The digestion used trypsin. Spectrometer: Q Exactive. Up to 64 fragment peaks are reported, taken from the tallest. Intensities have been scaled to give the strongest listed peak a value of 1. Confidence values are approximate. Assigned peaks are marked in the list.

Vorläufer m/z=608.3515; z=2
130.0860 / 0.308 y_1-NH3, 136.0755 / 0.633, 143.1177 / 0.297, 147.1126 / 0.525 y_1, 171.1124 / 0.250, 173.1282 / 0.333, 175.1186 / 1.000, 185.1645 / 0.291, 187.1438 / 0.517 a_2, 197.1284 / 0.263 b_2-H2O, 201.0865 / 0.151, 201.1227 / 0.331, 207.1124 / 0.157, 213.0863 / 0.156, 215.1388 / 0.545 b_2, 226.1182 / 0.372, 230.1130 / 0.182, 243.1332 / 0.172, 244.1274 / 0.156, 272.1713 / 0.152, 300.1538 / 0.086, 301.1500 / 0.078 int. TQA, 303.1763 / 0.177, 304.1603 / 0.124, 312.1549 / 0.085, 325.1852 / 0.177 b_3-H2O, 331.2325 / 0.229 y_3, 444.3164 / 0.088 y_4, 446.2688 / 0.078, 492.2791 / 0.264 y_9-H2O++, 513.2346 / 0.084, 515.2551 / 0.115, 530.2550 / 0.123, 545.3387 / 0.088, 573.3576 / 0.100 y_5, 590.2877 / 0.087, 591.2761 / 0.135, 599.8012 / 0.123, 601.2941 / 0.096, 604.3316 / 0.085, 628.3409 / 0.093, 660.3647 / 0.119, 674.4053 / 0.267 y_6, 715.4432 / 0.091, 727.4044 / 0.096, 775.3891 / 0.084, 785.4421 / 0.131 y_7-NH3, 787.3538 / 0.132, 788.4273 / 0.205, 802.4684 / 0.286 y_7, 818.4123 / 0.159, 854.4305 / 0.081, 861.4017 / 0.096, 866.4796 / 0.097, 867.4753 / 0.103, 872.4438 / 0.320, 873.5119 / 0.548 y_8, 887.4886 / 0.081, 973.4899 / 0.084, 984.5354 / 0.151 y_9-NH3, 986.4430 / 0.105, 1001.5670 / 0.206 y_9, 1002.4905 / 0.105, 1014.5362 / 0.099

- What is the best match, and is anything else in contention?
  LTQAQTEIALK
Match probability: 99%
Could also be: none

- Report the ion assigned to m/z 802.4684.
  That's y_7 at m/z 802.4684, in other words the last 7 residues (QTEIALK), charge 1+.

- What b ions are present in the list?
  b2.

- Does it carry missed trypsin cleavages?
  No.